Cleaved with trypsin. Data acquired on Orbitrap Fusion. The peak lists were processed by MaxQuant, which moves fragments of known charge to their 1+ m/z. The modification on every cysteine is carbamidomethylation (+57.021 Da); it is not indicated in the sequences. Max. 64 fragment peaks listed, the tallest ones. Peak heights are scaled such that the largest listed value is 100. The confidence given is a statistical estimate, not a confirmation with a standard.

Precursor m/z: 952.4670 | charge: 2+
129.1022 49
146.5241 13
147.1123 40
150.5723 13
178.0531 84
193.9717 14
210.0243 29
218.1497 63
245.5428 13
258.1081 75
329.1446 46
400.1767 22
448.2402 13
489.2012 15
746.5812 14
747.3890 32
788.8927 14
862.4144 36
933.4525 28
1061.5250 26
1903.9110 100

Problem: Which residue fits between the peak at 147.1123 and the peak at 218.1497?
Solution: The gap equals 71.0374 and corresponds to alanine (A), which has a residue mass of 71.0371.

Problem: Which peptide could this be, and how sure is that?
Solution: ADAAANDTLKADLADTEAK
Confidence: 99%

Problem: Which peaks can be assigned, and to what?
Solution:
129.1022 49 y1-H2O
146.5241 13 unassigned
147.1123 40 y1
150.5723 13 unassigned
178.0531 84 unassigned
193.9717 14 unassigned
210.0243 29 unassigned
218.1497 63 y2
245.5428 13 unassigned
258.1081 75 b3
329.1446 46 b4
400.1767 22 unassigned
448.2402 13 y4
489.2012 15 unassigned
746.5812 14 unassigned
747.3890 32 y7
788.8927 14 unassigned
862.4144 36 y8
933.4525 28 y9
1061.5250 26 unassigned
1903.9110 100 prec

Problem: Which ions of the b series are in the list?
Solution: b3 and b4.

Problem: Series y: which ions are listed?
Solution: y1, y2, y4, y7, y8 and y9.

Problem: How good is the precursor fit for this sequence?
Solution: The m/z calculates to 952.4658, so the error is +1.3 ppm.